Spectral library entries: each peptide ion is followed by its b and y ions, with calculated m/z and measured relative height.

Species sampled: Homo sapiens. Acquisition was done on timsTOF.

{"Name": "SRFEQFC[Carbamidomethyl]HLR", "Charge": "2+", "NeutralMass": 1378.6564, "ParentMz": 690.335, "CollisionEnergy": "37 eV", "mz_array": [425.262, 520.251, 585.293, 732.361, 795.378, 860.420, 955.409, 989.462, 1092.468], "intensity_array": [100, 51, 59, 12, 98, 56, 63, 80, 23], "assignment": ["y3", "b4", "y4", "y5", "b6", "y6", "b7", "y7", "b8"]}

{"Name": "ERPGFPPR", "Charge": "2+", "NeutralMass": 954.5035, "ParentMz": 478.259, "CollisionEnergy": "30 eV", "mz_array": [272.172, 286.151, 369.224, 440.225, 516.293, 573.314, 587.294, 670.367, 781.399], "intensity_array": [42, 28, 79, 21, 30, 31, 28, 100, 16], "assignment": ["y2", "b2", "y3", "b4", "y4", "y5", "b5", "y6", "b7"]}

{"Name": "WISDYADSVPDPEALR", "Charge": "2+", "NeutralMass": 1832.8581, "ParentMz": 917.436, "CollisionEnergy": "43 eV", "mz_array": [300.171, 359.240, 387.203, 502.230, 585.336, 665.293, 700.362, 736.330, 797.415, 851.357, 896.484, 938.389, 983.516, 1037.457, 1098.543, 1134.510, 1169.580, 1249.537, 1332.643, 1447.670, 1534.702], "intensity_array": [16, 26, 17, 37, 100, 3, 15, 16, 88, 24, 8, 13, 29, 15, 21, 6, 38, 22, 6, 10, 6], "assignment": ["b2", "y3", "b3", "b4", "y5", "b5", "y6", "b6", "y7", "b7", "y8", "b8", "y9", "b9", "y10", "b10", "y11", "b11", "y12", "y13", "y14"]}

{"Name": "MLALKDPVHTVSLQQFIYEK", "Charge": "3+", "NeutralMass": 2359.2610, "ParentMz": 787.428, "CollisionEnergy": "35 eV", "mz_array": [245.132, 316.169, 429.253, 439.219, 503.281, 552.303, 553.805, 646.855, 672.375, 699.371, 746.893, 767.427, 831.456, 844.954, 868.496, 902.467, 904.990, 955.488, 966.515, 1005.555, 1058.575, 1068.572, 1155.604, 1254.673, 1355.721], "intensity_array": [29, 39, 28, 41, 60, 44, 62, 43, 30, 60, 56, 45, 37, 64, 18, 65, 100, 35, 57, 61, 16, 40, 26, 23, 7], "assignment": ["b2", "b3", "b4", "y3", "b9^2", "y4", "b10^2", "b12^2", "b6", "y5", "y12^2", "b14^2", "b15^2", "y14^2", "b8", "y15^2", "b16^2", "y7", "y16^2", "b9", "y18^2", "y8", "y9", "y10", "y11"]}

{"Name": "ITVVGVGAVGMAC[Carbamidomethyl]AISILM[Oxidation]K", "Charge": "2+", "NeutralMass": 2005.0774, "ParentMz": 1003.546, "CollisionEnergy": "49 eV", "mz_array": [407.232, 413.276, 470.297, 569.366, 607.348, 697.424, 720.432, 791.470, 796.493, 853.514, 1153.578, 1210.599, 1309.668], "intensity_array": [49, 37, 100, 15, 31, 37, 52, 30, 40, 62, 22, 6, 44], "assignment": ["y3", "b4", "b5", "b6", "y5", "b8", "y6", "y7", "b9", "b10", "y10", "y11", "y12"]}

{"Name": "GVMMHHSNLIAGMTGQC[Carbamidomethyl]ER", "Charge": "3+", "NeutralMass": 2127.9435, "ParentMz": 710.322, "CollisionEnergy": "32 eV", "mz_array": [441.184, 447.689, 464.192, 504.231, 560.773, 561.755, 592.251, 596.292, 649.272, 690.323, 693.296, 740.846, 750.320, 855.894, 881.360, 894.371, 938.382, 986.934, 1007.455, 1009.419, 1120.539, 1122.503, 1191.576], "intensity_array": [8, 42, 20, 100, 43, 48, 16, 29, 43, 9, 28, 23, 38, 51, 19, 41, 15, 43, 30, 15, 14, 22, 23], "assignment": ["y7^2", "b8^2", "y3", "b9^2", "b10^2", "y10^2", "y4", "b11^2", "y5", "b13^2", "b6", "b14^2", "y6", "y15^2", "y7", "b8", "y8", "y17^2", "b9", "y9", "b10", "y10", "b11"]}

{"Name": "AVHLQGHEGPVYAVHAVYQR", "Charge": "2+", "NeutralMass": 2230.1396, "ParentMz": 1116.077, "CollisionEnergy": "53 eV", "mz_array": [308.172, 466.241, 549.314, 606.336, 636.346, 773.405, 872.437, 872.474, 929.459, 943.511, 1106.574, 1288.643, 1359.717], "intensity_array": [64, 44, 39, 47, 54, 63, 13, 63, 62, 95, 53, 67, 100], "assignment": ["b3", "y3", "b5", "b6", "y5", "y6", "b8", "y7", "b9", "y8", "y9", "b12", "y12"]}

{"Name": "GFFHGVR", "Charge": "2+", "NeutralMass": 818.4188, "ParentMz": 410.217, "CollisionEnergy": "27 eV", "mz_array": [205.097, 274.187, 331.209, 468.268, 489.224, 546.246, 615.336, 762.405], "intensity_array": [10, 11, 38, 100, 7, 7, 73, 4], "assignment": ["b2", "y2", "y3", "y4", "b4", "b5", "y5", "y6"]}

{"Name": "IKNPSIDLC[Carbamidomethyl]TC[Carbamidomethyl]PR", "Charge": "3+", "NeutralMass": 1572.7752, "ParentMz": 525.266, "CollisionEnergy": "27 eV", "mz_array": [453.282, 533.250, 653.398, 693.281, 768.425, 921.392], "intensity_array": [52, 58, 43, 73, 54, 100], "assignment": ["b4", "y4", "b6", "y5", "b7", "y7"]}

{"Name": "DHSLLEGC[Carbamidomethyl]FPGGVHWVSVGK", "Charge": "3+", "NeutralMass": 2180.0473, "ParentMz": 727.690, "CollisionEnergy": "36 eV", "mz_array": [340.125, 453.209, 484.769, 561.806, 566.293, 675.382, 695.336, 752.357, 753.843, 912.388, 964.988, 1122.605], "intensity_array": [53, 67, 75, 61, 58, 75, 100, 59, 98, 67, 75, 30], "assignment": ["b3", "b4", "y9^2", "y11^2", "b5", "y6", "b6", "b7", "b14^2", "b8", "y18^2", "y11"]}

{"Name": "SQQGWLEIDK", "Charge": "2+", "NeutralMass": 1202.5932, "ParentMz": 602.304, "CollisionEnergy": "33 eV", "mz_array": [262.140, 344.156, 375.224, 401.178, 504.266, 587.257, 617.350, 700.341, 803.430, 860.451, 988.510], "intensity_array": [100, 44, 42, 58, 46, 44, 77, 33, 31, 42, 32], "assignment": ["y2", "b3", "y3", "b4", "y4", "b5", "y5", "b6", "y6", "y7", "y8"]}

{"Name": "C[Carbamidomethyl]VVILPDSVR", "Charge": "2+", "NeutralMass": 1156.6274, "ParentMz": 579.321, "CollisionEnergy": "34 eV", "mz_array": [260.106, 359.175, 361.219, 472.259, 476.246, 573.299, 686.383, 799.467, 898.536, 997.604], "intensity_array": [22, 25, 21, 14, 17, 67, 44, 100, 87, 12], "assignment": ["b2", "b3", "y3", "b4", "y4", "y5", "y6", "y7", "y8", "y9"]}

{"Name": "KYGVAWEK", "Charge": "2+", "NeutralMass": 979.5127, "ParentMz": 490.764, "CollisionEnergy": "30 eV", "mz_array": [276.155, 462.235, 519.293, 533.272, 632.340, 689.362, 705.372, 834.414, 852.425], "intensity_array": [26, 36, 62, 16, 23, 100, 17, 10, 17], "assignment": ["y2", "y3", "b5", "y4", "y5", "y6", "b6", "b7", "y7"]}